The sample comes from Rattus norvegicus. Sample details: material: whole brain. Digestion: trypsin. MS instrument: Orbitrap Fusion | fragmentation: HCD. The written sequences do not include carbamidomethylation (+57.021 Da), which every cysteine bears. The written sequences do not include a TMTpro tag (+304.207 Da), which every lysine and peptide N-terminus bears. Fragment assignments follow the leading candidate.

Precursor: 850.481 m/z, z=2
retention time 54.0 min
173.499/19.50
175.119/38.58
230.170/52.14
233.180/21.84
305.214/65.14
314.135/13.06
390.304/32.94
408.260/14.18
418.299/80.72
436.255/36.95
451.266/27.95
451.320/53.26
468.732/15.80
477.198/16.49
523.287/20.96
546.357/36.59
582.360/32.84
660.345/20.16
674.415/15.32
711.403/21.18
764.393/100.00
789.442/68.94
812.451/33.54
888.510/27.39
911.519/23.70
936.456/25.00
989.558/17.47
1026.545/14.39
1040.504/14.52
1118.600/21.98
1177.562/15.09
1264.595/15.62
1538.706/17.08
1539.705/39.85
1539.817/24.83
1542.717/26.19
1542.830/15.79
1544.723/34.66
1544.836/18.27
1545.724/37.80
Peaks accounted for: 305.214 intact tag | 390.304 a1 | 418.299 b1 | 451.320 y1 | 546.357 b2 | 582.360 y2 | 674.415 b3 | 711.403 y3 | 789.442 b4 | 812.451 y4 | 888.510 b5 | 911.519 y5 | 989.558 b6 | 1026.545 y6 | 1118.600 b7
Candidates, best first:
1) LQQDVTEMK: 0.99
Formula: C61[13C]14H128N14[15N]4O23S; Monoisotopic mass: 1698.9472 Da; Share of listed intensity explained: 44%